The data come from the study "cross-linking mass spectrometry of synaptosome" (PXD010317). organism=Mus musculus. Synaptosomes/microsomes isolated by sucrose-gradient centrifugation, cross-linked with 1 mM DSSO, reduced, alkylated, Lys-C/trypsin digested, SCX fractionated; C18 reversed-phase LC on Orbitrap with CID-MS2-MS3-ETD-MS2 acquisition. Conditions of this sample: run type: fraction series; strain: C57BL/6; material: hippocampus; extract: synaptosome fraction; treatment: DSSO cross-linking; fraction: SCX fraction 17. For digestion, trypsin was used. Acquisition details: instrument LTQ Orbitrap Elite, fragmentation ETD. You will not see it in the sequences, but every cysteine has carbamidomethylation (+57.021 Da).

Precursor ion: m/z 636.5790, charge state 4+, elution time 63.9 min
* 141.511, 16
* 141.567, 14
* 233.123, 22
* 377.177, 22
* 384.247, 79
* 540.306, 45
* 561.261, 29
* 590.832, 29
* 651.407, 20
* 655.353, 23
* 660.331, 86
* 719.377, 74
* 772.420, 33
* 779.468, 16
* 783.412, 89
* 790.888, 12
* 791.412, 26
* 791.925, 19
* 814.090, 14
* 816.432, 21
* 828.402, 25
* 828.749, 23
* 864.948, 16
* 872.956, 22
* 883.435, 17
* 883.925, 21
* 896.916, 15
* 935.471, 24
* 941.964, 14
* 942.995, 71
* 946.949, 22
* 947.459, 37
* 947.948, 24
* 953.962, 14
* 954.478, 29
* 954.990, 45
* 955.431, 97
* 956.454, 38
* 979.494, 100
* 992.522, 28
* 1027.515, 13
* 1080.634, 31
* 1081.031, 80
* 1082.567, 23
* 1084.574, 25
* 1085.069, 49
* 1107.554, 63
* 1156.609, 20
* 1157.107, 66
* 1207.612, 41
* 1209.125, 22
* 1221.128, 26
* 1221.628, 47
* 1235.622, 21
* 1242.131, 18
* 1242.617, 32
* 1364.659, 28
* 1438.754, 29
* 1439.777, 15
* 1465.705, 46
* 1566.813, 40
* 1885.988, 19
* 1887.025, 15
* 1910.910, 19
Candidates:
- SQSGSPVRYQQETNVSQLPGRPK (99%)
Modified residues: none
Elemental formula: C107H175N35O37
Calculated monoisotopic mass: 2542.2888 Da
Share of listed intensity explained: 57%
Backbone bonds with an ion: 15 of 22
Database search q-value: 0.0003
Source protein: Protein TANC2 (Tanc2, A2A690)
Protein's organism: Mus musculus
Neutral mass: 2542.287 Da
Residues the ladder does not order: S3-G4, S5-P6, N14-S16, L18-G20, R21-P22
Fragment ions: 233.12 = c2 | 377.18 = c4 | 384.25 = z3 | 540.31 = z10++ | 561.26 = c6 | 590.83 = z11++ | 651.41 = z6 | 655.35 = z12++ | 660.33 = c7 | 719.38 = z13++ | 779.47 = z7 | 783.41 = z14++ | 814.09 = z22+++ | 816.43 = c8 | 864.95 = z15++ | 883.44 = c16++ | 943.00 = z16++ | 947.46 = c17++ | 979.49 = c9 | 992.52 = z17++ | 1081.03 = c20++ | 1084.57 = z19++ | 1085.07 = z19++ iso1 | 1107.55 = c10 | 1156.61 = z21++ | 1207.61 = c22++ | 1235.62 = c11 | 1364.66 = c12 | 1465.71 = c13 | 1885.99 = z16+H